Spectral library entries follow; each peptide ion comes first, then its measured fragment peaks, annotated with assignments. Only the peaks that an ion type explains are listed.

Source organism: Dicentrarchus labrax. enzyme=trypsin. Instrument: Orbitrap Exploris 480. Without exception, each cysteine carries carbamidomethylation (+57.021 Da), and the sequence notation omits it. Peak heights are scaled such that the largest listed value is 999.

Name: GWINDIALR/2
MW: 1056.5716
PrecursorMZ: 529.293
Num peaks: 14
158.093 84 y1-NH3+
159.092 155 imm W
175.119 514 y1+
216.113 596 a2+
244.108 956 b2+
288.203 102 y2+
294.182 137 y5++
343.159 94 int IND
359.241 164 y3+
472.325 307 y4+
587.355 224 y5+
684.369 102 y6-NH3+
701.394 999 y6+
814.478 889 y7+
Match confidence: 99%

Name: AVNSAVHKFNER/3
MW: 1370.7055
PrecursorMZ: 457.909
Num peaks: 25
143.118 999 a2+
171.113 235 b2+
174.087 38 int NS-CO
175.119 120 y1+
202.082 155 int NS
237.135 28 int VH
255.109 27 int NSA-H2O
266.162 55 int HK
273.119 157 int NSA
372.185 44 b4+
415.717 265 y6++
418.205 34 y3+
465.251 94 y7++
500.770 77 y8++
544.286 164 y9++
565.273 213 y4+
592.304 64 y10-H2O++
592.796 219 y10-NH3++
601.307 589 y10++
642.333 30 y11-NH3++
650.840 59 y11++
693.368 265 y5+
830.427 341 y6+
929.499 88 y7+
1000.537 46 y8+
Match confidence: 99%

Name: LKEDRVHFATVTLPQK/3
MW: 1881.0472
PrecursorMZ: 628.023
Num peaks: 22
120.081 322 imm F
129.102 999 y1-H2O+
130.086 298 y1-NH3+
147.113 596 y1+
258.142 50 y2-NH3+
372.224 423 y3+
439.745 111 b7++
513.283 116 b8++
548.798 132 b9++
586.359 66 y5+
590.323 148 b10-H2O++
599.322 88 b10++
648.857 68 b11++
690.375 235 b12-H2O++
699.384 122 b12++
746.915 65 b13-H2O++
755.916 63 b13++
756.414 129 y13++
786.470 104 y7+
820.940 209 y14++
857.513 89 y8+
878.480 80 b7+
Match confidence: 99%

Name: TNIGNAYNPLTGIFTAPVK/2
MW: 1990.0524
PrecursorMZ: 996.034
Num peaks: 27
120.081 217 imm F
129.102 164 y1-H2O+
130.086 64 y1-NH3+
136.076 208 imm Y
147.113 148 y1+
169.133 58 int PV-CO
172.072 59 int GN
197.128 68 int PV
216.098 741 b2+
243.109 71 int GNA
285.155 66 int NIG
329.183 94 b3+
343.234 326 y3+
414.271 111 y4+
483.219 127 b5-NH3+
515.319 130 y5+
554.259 173 b6-NH3+
571.283 142 b6+
662.392 228 y6+
717.321 97 b7-NH3+
831.370 87 b8-NH3+
933.549 183 y9+
1143.678 999 y11+
1257.720 415 y12+
1420.785 293 y13+
1491.809 148 y14+
1662.894 119 y16+
Match confidence: 99%